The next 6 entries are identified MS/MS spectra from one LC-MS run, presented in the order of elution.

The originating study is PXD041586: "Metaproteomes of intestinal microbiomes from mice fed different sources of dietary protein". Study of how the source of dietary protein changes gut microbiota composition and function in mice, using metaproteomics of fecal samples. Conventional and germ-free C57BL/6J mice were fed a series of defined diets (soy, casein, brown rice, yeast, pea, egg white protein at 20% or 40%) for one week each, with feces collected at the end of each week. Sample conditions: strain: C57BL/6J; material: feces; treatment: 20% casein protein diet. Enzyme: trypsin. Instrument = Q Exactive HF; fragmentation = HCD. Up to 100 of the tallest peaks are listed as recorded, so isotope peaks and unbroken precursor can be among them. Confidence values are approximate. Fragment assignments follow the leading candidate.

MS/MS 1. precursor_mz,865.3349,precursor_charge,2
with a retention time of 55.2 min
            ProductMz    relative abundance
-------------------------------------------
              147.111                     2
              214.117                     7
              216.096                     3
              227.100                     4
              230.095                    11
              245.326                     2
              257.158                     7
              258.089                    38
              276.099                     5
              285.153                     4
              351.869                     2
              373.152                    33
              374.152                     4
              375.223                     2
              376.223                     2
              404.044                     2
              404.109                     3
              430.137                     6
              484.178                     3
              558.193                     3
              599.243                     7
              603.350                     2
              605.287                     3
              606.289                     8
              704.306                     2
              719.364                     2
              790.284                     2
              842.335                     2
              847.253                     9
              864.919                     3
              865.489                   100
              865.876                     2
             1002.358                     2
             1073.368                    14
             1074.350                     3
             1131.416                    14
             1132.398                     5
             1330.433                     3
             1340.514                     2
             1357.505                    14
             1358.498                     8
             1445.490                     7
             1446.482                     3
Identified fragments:
m/z 258.089: y2-H2O
m/z 373.152: y3
m/z 1357.505: b13
m/z 1131.416: b11
m/z 1358.498: b13 isotope
m/z 599.243: y5
m/z 214.117: b3
m/z 257.158: a4
m/z 1445.490: y12
m/z 430.137: internal-PGC(+57.02)D
m/z 276.099: y2
m/z 374.152: y3 isotope
m/z 285.153: b4
m/z 227.100: internal-EP
m/z 558.193: internal-PGC(+57.02)DQ
m/z 1446.482: y12 isotope
m/z 484.178: y4-H2O
m/z 1330.433: y11-H2O
m/z 842.335: b9
m/z 1002.358: b10
Best hit: VGGAPGC(+57.02)DQC(+57.02)EPEPC(+57.02)P (strong)
PTMs: carbamidomethylation on C7, carbamidomethylation on C10 and carbamidomethylation on C15

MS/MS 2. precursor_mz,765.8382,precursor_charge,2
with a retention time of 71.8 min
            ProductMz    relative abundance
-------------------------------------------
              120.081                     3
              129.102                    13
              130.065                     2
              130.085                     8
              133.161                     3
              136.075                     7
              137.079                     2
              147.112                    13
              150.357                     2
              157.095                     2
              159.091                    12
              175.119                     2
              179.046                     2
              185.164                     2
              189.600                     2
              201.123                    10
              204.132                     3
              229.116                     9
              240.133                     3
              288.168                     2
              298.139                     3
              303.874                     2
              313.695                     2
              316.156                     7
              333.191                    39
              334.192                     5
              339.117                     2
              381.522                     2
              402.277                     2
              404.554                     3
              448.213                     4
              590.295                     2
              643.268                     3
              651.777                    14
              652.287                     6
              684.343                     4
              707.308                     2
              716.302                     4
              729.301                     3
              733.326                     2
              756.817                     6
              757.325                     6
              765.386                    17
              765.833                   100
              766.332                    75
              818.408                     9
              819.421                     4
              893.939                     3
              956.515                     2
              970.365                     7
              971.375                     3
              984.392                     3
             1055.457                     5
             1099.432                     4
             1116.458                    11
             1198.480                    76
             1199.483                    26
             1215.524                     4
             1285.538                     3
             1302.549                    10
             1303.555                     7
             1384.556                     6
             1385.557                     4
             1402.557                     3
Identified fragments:
m/z 765.833: precursor^2+
m/z 1198.480: b10
m/z 766.332: precursor^2+ isotope
m/z 333.191: y2
m/z 1199.483: b10 isotope
m/z 651.777: y10^2+
m/z 147.112: y1
m/z 129.102: y1-H2O
m/z 159.091: imm(W)
m/z 1116.458: y8
m/z 1302.549: y10
m/z 201.123: a2
m/z 229.116: b2
m/z 130.085: y1-NH3
m/z 316.156: b3
m/z 1303.555: y10 isotope
m/z 1384.556: b11
m/z 757.325: precursor-NH3^2+
m/z 756.817: precursor-H2O^2+
m/z 334.192: y2 isotope
m/z 1215.524: y9
m/z 716.302: y11^2+
m/z 1099.432: y8-NH3
m/z 1385.557: b11 isotope
m/z 1285.538: y10-NH3
m/z 984.392: y7-H2O
m/z 298.139: b3-H2O
m/z 643.268: y10-NH3^2+
m/z 729.301: y5
m/z 707.308: y11-H2O^2+
Best hit: VESVNC(+57.02)IC(+57.02)VDWK, carrying a sodium ion in place of a proton (+21.982 Da) at an undetermined site (strong)

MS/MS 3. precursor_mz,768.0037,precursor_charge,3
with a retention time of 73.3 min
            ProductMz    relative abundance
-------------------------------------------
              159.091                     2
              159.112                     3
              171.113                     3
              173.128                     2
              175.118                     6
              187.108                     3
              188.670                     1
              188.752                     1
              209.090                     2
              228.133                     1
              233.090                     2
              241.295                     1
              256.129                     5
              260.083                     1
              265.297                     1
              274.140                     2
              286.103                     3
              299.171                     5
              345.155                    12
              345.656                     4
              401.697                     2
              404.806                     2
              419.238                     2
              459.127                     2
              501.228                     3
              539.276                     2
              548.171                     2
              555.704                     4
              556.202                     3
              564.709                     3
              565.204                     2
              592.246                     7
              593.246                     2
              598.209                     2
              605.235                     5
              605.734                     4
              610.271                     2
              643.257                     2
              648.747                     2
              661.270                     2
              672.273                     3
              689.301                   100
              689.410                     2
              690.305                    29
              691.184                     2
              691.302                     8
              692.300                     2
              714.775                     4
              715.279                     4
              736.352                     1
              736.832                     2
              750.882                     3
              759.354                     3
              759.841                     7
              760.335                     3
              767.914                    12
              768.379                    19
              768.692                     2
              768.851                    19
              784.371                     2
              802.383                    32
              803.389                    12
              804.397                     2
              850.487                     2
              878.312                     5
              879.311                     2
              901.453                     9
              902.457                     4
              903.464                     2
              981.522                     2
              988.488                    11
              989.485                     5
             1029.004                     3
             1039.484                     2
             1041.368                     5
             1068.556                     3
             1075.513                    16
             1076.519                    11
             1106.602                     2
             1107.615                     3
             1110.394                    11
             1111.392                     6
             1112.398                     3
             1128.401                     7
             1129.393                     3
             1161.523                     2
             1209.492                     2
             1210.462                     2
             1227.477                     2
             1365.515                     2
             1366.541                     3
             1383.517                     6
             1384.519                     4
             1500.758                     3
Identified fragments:
m/z 689.301: y6
m/z 802.383: y7
m/z 690.305: y6 isotope
m/z 1075.513: y10
m/z 345.155: y6^2+
m/z 803.389: y7 isotope
m/z 1076.519: y10 isotope
m/z 988.488: y9
m/z 1110.394: b10-H2O
m/z 901.453: y8
m/z 691.302: y6 2nd isotope
m/z 592.246: y5
m/z 1128.401: b10
m/z 175.118: y1
m/z 1111.392: b10-H2O isotope
m/z 1383.517: b13-H2O
m/z 878.312: b8
m/z 1041.368: b9
m/z 299.171: b3
m/z 256.129: internal-SVS-H2O
m/z 989.485: y9 isotope
m/z 345.656: y6^2+ isotope
m/z 902.457: y8 isotope
m/z 1384.519: b13-H2O isotope
m/z 171.113: b2
m/z 672.273: y6-NH3
m/z 501.228: b5
m/z 1112.398: b10-H2O 2nd isotope
m/z 159.112: internal-SV-CO
m/z 187.108: internal-SV
m/z 804.397: y7 2nd isotope
m/z 401.697: y7^2+
m/z 1227.477: b11
m/z 879.311: b8 isotope
m/z 1210.462: b11-NH3
m/z 643.257: b6-H2O
m/z 903.464: y8 2nd isotope
m/z 593.246: y5 isotope
m/z 274.140: internal-SVS
m/z 784.371: y7-H2O
m/z 692.300: y6 3rd isotope
m/z 228.133: internal-VQ
Best hit: AVQN(+0.98)SC(+57.02)GC(+57.02)YSVSSVLPGC(+57.02)AER (strong)
PTMs: deamidation on N4, carbamidomethylation on C6, carbamidomethylation on C8 and carbamidomethylation on C18

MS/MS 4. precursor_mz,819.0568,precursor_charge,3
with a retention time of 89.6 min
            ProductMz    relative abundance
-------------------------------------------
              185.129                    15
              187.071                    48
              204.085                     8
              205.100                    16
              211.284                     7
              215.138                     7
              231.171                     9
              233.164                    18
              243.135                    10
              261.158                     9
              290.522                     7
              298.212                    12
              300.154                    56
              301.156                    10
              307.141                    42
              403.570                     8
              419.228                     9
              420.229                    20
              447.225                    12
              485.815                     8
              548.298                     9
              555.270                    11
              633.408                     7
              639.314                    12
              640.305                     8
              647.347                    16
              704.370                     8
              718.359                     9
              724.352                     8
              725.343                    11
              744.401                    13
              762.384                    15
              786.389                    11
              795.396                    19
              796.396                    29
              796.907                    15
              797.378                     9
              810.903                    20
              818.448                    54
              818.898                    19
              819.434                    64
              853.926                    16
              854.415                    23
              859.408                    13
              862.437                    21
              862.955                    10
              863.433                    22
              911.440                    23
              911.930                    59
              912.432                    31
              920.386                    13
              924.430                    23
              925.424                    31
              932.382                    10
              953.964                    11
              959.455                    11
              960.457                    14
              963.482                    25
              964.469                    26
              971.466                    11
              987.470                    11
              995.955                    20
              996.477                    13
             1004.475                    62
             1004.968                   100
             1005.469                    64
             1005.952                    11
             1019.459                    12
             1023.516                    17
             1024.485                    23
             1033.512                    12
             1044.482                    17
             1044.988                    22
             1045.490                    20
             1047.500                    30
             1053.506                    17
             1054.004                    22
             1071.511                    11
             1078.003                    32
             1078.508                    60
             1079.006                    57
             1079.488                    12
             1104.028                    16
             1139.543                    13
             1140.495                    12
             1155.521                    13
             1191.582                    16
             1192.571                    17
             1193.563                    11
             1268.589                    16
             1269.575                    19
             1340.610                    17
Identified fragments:
m/z 1004.968: y17^2+
m/z 1005.469: y17^2+ isotope
m/z 1078.508: y18^2+
m/z 911.930: y16^2+
m/z 1079.006: y18^2+ isotope
m/z 300.154: b3
m/z 187.071: b2
m/z 307.141: y2
m/z 912.432: y16^2+ isotope
m/z 964.469: y8
m/z 854.415: y15^2+
m/z 863.433: y7
m/z 995.955: y17-H2O^2+
m/z 420.229: y3
m/z 1192.571: y10
m/z 647.347: y5
m/z 762.384: y6
m/z 920.386: b8
m/z 447.225: b4
m/z 301.156: b3 isotope
m/z 419.228: a4
m/z 704.370: y12^2+
Best hit: GELFWDDGQSKDLTTN(+0.98)NILC(+57.02)K (strong); else GELFWDDGQSKDLTTNN(+0.98)ILC(+57.02)K (very weak)
PTMs: deamidation on N16 and carbamidomethylation on C20

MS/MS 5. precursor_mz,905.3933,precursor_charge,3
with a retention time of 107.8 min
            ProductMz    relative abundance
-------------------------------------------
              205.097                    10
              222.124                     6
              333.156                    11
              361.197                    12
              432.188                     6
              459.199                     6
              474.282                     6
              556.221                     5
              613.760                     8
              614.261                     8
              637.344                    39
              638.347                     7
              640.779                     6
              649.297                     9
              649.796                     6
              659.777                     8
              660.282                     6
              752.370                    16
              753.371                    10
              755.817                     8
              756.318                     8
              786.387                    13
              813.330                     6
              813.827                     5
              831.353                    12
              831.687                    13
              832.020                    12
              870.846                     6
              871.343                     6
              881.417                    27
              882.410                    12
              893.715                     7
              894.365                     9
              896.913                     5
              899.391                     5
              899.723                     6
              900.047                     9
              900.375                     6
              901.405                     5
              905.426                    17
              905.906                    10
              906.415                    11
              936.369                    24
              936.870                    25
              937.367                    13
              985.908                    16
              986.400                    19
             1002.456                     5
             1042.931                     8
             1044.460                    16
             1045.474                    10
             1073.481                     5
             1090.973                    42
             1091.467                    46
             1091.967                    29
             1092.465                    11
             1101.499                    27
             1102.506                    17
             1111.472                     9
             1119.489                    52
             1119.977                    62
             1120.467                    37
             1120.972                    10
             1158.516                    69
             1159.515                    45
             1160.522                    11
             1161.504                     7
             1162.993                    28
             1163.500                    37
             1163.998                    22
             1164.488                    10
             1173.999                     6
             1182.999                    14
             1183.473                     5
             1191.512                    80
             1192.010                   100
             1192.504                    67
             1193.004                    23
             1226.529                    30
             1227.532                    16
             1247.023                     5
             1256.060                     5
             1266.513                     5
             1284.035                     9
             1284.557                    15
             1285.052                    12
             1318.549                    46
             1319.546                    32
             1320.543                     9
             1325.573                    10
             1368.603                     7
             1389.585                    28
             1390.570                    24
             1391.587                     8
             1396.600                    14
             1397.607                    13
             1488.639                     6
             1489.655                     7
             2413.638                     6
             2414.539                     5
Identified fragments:
m/z 1192.010: y21^2+ isotope
m/z 1191.512: y21^2+
m/z 1158.516: y9
m/z 1192.504: y21^2+ 2nd isotope
m/z 1119.489: y19^2+
m/z 1318.549: y10
m/z 1091.467: y18^2+ isotope
m/z 1159.515: y9 isotope
m/z 1090.973: y18^2+
m/z 637.344: y4
m/z 1163.500: y20^2+ isotope
m/z 1319.546: y10 isotope
m/z 1226.529: b12
m/z 1091.967: y18^2+ 2nd isotope
m/z 1389.585: y11
m/z 1162.993: y20^2+
m/z 1101.499: y8
m/z 881.417: y6
m/z 936.870: y15^2+ isotope
m/z 936.369: y15^2+
m/z 1193.004: y21^2+ 3rd isotope
m/z 1163.998: y20^2+ 2nd isotope
m/z 1102.506: y8 isotope
m/z 1044.460: y7
m/z 1227.532: b12 isotope
m/z 752.370: y5
m/z 985.908: y16^2+
m/z 1396.600: b14
m/z 1182.999: y21-NH3^2+
m/z 937.367: y15^2+ 2nd isotope
m/z 1397.607: b14 isotope
m/z 361.197: y2
m/z 1092.465: y18^2+ 3rd isotope
m/z 1160.522: y9 2nd isotope
m/z 333.156: b3
m/z 205.097: b2
m/z 753.371: y5 isotope
m/z 1325.573: b13
m/z 1111.472: b11
m/z 1320.543: y10 2nd isotope
m/z 1284.035: y23^2+
m/z 659.777: y10^2+
m/z 1489.655: y12 isotope
m/z 638.347: y4 isotope
m/z 1488.639: y12
m/z 899.723: precursor-H2O^3+ isotope
m/z 459.199: b5-H2O
m/z 870.846: y14^2+
m/z 474.282: y3
m/z 660.282: y10^2+ isotope
m/z 871.343: y14^2+ isotope
m/z 899.391: precursor-H2O^3+
m/z 1247.023: y22-NH3^2+
Best hit: FGQGSGPIVMDDVAC(+57.02)GGYEDYLWR, carrying a sodium ion in place of a proton (+21.982 Da) at an undetermined site (strong)

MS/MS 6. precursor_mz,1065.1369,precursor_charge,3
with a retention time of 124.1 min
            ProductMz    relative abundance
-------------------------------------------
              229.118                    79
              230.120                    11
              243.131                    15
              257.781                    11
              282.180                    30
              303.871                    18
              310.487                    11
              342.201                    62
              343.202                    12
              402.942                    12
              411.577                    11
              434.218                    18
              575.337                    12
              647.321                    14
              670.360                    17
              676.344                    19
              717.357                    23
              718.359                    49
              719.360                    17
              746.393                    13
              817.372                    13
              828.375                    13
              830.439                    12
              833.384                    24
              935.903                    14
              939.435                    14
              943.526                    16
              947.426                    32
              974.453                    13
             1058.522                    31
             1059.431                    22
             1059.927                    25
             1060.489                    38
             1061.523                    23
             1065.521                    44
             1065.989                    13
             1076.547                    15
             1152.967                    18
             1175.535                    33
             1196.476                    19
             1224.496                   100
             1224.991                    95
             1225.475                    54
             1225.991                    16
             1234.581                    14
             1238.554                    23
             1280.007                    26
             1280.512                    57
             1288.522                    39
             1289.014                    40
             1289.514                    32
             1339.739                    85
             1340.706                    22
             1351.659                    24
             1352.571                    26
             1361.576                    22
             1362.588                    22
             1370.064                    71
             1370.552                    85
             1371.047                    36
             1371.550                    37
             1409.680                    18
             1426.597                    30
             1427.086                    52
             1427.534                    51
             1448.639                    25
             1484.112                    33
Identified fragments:
m/z 1224.496: y21^2+
m/z 1224.991: y21^2+ isotope
m/z 229.118: b2
m/z 1370.064: y23^2+
m/z 342.201: b3
m/z 1280.512: y22-NH3^2+ isotope
m/z 718.359: y6
m/z 1289.014: y22^2+ isotope
m/z 1288.522: y22^2+
m/z 1175.535: y10
m/z 947.426: y8
m/z 1289.514: y22^2+ 2nd isotope
m/z 1058.522: b9-H2O
m/z 1426.597: y24^2+
m/z 1280.007: y22-NH3^2+
m/z 1448.639: y12
m/z 1059.927: y18^2+ isotope
m/z 833.384: y7
m/z 1059.431: y18^2+
m/z 1361.576: y23-NH3^2+
m/z 434.218: y3
m/z 719.360: y6 isotope
m/z 243.131: internal-EI
m/z 1076.547: b9
m/z 1234.581: b11
m/z 647.321: y5
m/z 746.393: b6
m/z 343.202: b3 isotope
m/z 230.120: b2 isotope
Best hit: VEILYQGSWGTVC(+57.02)DDSWDLNDANVVC(+57.02)R plus a sodium ion in place of a proton (+21.982 Da), site not determined (strong)